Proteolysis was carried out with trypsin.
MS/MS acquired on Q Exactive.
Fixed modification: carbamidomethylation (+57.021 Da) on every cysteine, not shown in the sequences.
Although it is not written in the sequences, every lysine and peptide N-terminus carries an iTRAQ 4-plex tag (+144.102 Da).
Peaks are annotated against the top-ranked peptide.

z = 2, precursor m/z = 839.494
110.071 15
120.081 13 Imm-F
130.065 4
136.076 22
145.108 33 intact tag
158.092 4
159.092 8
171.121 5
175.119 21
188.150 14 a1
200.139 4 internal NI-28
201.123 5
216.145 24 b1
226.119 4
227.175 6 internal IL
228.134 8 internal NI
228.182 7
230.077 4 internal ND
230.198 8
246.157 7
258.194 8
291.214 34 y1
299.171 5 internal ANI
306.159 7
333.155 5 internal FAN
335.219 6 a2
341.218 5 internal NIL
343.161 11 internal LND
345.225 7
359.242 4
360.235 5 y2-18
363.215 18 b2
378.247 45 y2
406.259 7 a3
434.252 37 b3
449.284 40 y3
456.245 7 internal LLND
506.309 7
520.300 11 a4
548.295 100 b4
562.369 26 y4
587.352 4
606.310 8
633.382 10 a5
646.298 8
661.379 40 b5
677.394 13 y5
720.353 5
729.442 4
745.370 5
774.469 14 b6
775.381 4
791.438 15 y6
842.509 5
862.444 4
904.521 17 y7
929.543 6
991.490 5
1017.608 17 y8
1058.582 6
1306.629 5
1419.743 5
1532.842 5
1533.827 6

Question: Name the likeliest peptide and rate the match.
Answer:
* AFANILLNDIASK: 99%

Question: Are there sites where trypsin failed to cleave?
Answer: No missed cleavages.